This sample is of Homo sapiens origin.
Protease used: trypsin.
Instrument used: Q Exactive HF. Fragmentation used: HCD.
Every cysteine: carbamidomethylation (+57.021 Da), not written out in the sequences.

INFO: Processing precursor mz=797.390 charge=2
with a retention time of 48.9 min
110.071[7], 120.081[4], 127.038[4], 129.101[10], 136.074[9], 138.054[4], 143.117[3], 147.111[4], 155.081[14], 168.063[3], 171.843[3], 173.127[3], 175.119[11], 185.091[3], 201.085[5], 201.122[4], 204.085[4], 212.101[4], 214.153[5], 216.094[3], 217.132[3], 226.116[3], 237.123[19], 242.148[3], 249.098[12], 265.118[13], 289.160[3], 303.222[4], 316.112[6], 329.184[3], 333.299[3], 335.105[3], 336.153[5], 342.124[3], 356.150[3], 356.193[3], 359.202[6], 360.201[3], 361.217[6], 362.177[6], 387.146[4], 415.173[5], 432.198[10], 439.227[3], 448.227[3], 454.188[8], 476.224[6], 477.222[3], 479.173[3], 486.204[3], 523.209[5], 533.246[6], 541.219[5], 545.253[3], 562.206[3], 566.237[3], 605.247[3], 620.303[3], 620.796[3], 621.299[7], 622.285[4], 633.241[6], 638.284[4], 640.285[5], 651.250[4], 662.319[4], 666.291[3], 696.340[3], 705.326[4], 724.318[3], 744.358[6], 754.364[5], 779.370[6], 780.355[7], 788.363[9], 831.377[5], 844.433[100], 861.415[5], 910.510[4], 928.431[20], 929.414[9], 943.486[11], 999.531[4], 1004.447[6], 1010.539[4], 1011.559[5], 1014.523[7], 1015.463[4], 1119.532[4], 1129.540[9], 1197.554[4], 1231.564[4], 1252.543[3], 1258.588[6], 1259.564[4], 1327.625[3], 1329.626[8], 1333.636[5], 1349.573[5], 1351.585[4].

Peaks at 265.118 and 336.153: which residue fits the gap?
The gap amounts to 71.035; the matching residue is alanine (A) at residue mass 71.037.

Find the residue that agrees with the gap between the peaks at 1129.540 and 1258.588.
The observed gap, 129.048, agrees with the residue mass of glutamate (E), 129.043.

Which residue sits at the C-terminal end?
Arginine, symbol R.

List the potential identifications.
TYAEDAVPTLTPCR (confidence 0.90)

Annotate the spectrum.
[(175.119, "y1"), (432.198, "y3"), (533.246, "y4"), (844.433, "y7"), (943.486, "y8"), (1014.523, "y9"), (1129.540, "y10"), (1258.588, "y11"), (1329.626, "y12"), (265.118, "b2"), (336.153, "b3"), (651.250, "b6"), (415.173, "y3-NH3"), (620.796, "y11-H2O++"), (621.299, "y11-NH3++"), (562.206, "b5-H2O"), (633.241, "b6-H2O"), (237.123, "a2"), (788.363, "prec-H2O++"), (316.112, "int(AED)"), (387.146, "int(AEDA)"), (479.173, "int(YAED)"), (136.074, "imm. Y")]

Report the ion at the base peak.
m/z 844.433 = y7; the last 7 residues (PTLTPCR), charge 1+.

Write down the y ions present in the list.
y1, y3, y4, y7, y8, y9, y10, y11 and y12.

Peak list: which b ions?
b2, b3 and b6.

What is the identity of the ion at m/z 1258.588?
The ion at m/z 1258.588 is y11, corresponding to the last 11 residues (EDAVPTLTPCR), charge 1+.